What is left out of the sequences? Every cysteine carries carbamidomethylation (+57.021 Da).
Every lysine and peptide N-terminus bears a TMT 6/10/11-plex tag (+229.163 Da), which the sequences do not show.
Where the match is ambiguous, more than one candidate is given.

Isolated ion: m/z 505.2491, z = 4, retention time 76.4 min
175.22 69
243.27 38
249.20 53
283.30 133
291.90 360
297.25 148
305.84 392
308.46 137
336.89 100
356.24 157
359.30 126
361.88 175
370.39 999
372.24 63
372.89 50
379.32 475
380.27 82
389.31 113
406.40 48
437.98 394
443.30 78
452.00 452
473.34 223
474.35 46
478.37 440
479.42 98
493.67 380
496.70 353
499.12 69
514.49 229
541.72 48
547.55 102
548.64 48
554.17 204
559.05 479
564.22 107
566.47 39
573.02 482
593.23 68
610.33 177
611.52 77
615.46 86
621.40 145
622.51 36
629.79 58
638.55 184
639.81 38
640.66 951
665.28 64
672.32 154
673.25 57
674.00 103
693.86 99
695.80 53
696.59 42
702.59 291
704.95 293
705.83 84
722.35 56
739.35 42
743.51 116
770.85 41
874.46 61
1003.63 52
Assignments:
175.22 → y1
379.32 → y3
478.37 → y4
615.46 → y5
308.46 → y5++
672.32 → y6
336.89 → y6++
743.51 → y7
372.24 → y7++
874.46 → y8
437.98 → y8++
1003.63 → y9
559.05 → y10++
640.66 → y11++
704.95 → y12++
554.17 → y14+++
359.30 → b1
473.34 → b2
610.33 → b3
305.84 → b3++
739.35 → b4
370.39 → b4++
452.00 → b5++
573.02 → b7++
638.55 → b8++
674.00 → b9++
702.59 → b10++
770.85 → b11++
514.49 → b11+++
547.55 → b12+++
722.35 → b4-NH3
380.27 → y3 13C
474.35 → b2 13C
479.42 → y4 13C
611.52 → b3 13C
673.25 → y6 13C
Rank 1: ENHEYLEMAGHVGFR
Assignment confidence: high
Modified residues: only the fixed ones
Elemental formula: C86[13C]4H133N24[15N]O26S
Monoisotopic mass: 2016.9679 Da
Error: -0.3 ppm
Bond coverage: 13 of 14
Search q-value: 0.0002
Protein match: Aspartate aminotransferase (PAPYR_930, A0ABQ8UXL7)
Measured neutral mass: 2016.967 Da
Order taken from the database: G13-F14

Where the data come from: Material from Paratrimastix pyriformis was analysed. Recorded for this sample: material: cells; tmt channels: differential centrifugation subcellular fractions (LOPIT). Proteins were proteolysed with trypsin. Run on Orbitrap Fusion, fragmented with CID. Fragment m/z values are accurate only to about 0.5.